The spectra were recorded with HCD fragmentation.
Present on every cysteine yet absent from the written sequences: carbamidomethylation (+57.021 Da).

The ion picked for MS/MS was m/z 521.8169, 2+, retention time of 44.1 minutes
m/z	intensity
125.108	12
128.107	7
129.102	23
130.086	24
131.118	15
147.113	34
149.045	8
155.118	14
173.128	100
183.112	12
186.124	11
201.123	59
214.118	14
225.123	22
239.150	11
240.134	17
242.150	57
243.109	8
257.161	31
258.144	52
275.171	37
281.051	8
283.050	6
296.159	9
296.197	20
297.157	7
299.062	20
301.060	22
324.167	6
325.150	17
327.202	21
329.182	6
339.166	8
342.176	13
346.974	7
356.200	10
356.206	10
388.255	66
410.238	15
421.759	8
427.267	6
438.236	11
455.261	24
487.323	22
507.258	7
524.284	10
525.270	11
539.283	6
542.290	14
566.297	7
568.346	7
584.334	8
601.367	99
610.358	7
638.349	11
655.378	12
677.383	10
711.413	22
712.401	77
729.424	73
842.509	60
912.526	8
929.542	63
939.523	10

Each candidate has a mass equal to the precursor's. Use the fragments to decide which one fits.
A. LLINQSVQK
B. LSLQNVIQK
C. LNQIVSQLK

LSLQNVIQK, choice B.

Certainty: almost certain
Assigned peaks: 129.102 [y1-H2O], 130.086 [y1-NH3], 147.113 [y1], 173.128 [a2], 183.112 [b2-H2O], 186.124 [internal NV-CO], 201.123 [b2], 214.118 [internal NV], 242.150 [internal LQ], 243.109 [internal QN], 257.161 [y2-H2O], 258.144 [y2-NH3], 275.171 [y2], 296.197 [b3-H2O], 327.202 [internal NVI], 329.182 [internal SLQ], 342.176 [internal QNV], 388.255 [y3], 421.759 [y7^2], 455.261 [internal LQNV], 487.323 [y4], 539.283 [b5-NH3], 601.367 [y5], 638.349 [b6-NH3], 655.378 [b6], 712.401 [y6-NH3], 729.424 [y6], 842.509 [y7], 929.542 [y8]